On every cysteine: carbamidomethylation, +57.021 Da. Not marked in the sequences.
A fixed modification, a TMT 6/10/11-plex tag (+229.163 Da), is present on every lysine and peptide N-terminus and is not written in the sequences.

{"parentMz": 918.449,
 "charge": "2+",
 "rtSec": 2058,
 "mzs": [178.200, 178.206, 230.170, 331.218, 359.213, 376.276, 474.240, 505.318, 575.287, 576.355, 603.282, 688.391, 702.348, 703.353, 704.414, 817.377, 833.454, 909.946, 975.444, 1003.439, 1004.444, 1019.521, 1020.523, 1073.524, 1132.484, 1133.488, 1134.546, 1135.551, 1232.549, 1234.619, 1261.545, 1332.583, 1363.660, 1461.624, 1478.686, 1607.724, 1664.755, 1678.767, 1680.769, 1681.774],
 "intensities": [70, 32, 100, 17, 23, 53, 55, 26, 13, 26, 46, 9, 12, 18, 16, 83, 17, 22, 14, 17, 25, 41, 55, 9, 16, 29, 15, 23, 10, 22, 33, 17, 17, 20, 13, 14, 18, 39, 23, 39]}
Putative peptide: EDEVDGEEQAEK (confidence 0.99)
Modified residues: only the fixed ones | Calculated mass: 1834.8838 Da | Matched intensity: 51% | Backbone bonds with an ion: 10 of 11 | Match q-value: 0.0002 | Protein: Craniofacial development protein 1 (Cfdp1, O88271) | Protein's organism: Mus musculus
Fragment assignments: tag ion at 230.170; b5 at 817.377; b2 at 474.240; y1 at 376.276; b3 at 603.282; y7 at 1019.521; y2 at 505.318; y3 at 576.355; b1 at 359.213; y5 at 833.454; b7 at 1003.439; a1 at 331.218; b8 at 1132.484; y4 at 704.414; y8 at 1134.546; a7 at 975.444; a3 at 575.287; b4 at 702.348

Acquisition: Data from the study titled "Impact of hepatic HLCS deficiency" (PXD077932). Species of origin: Mus musculus. Recorded for this sample: run type: fraction series; material: liver; genotype: Hlcs floxed; time: 24 h fasted; tmt mix: eGFP-injected control and iCre-injected Hlcs liver knockout; fraction: 12. Digestion of the proteins employed trypsin. Instrument and fragmentation method: Orbitrap Fusion Lumos, HCD.